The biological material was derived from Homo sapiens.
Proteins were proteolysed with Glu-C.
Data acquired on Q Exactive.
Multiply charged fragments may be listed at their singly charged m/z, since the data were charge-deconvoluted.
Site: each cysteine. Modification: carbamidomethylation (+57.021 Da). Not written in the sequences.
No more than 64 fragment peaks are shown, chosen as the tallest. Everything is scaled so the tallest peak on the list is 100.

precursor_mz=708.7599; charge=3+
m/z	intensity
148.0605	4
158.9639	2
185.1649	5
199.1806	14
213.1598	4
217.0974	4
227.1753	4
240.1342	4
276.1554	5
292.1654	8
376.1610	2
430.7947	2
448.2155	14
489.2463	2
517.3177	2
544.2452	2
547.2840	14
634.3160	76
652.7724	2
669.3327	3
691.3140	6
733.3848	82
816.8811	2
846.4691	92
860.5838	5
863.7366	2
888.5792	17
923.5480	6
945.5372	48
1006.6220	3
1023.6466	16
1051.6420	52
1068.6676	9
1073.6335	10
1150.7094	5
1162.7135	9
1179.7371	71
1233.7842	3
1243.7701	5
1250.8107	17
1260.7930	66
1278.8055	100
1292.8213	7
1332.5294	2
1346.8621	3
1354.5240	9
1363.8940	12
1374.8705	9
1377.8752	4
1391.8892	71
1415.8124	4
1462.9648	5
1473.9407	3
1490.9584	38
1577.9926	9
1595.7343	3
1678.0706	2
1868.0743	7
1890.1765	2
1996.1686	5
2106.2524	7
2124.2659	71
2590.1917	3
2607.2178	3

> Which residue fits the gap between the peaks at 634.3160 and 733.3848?
With a residue mass of 99.0684, valine (V) matches the gap of 99.0688.

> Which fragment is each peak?
- 1278.8055: b10
- 846.4691: y8
- 733.3848: y7
- 634.3160: y6
- 1391.8892: b11
- 2124.2659: parent
- 1179.7371: b9
- 1260.7930: b10-H2O
- 1051.6420: b8
- 945.5372: y9
- 1490.9584: b12
- 1250.8107: a10
- 888.5792: b7
- 1023.6466: a8
- 448.2155: y4
- 547.2840: y5
- 1363.8940: a11
- 1073.6335: y10
- 1374.8705: b11-NH3
- 1162.7135: b9-NH3
- 1577.9926: b13
- 292.1654: internal YK
- 1868.0743: y16
- 185.1649: internal VL-CO
- 1996.1686: y17
- 860.5838: a7
- 1462.9648: a12
- 213.1598: internal VL
- 148.0605: y1
- 1473.9407: b12-NH3
- 1890.1765: b16
- 517.3177: b8-H2O²⁺

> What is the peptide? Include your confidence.
1) KKKRFTVYKVLVSVGRSE, probability 0.99